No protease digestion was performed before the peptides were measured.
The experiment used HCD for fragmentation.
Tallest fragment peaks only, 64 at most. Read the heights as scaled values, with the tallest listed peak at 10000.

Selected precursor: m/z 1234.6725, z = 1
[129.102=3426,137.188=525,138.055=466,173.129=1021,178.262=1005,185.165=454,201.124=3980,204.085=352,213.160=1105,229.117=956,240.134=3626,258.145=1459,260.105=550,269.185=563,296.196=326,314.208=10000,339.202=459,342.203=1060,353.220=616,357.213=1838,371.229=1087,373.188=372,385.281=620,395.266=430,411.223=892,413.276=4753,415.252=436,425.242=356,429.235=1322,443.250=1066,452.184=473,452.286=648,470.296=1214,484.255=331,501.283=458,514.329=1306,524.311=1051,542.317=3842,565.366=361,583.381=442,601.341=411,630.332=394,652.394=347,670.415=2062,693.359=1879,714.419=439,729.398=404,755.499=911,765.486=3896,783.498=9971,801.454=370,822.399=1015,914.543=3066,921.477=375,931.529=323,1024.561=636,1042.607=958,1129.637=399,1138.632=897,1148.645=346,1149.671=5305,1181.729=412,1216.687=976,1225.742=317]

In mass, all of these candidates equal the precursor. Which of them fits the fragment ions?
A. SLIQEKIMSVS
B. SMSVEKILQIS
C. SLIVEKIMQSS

Answer: C

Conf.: 99%
Annotation: b3 314.208, b7 783.498, b4 413.276, b2 201.124, b7-H2O 765.486, b5 542.317, int. EK-H2O 240.134, b8 914.543, b6 670.415, y6 693.359, int. VEK 357.213, int. EK 258.145, int. IVEK 470.296, int. IV 213.160, int. EKI 371.229, int. IVE 342.203, b5-H2O 524.311, a2 173.129, y7 822.399, b9 1042.607, int. VE 229.117, a7 755.499, a4 385.281, int. EKI-H2O 353.220, int. MQ 260.105, y4 452.184, int. VEK-H2O 339.202, int. KIMQ 501.283, int. IV-CO 185.165, b10 1129.637, y8 921.477, b6-H2O 652.394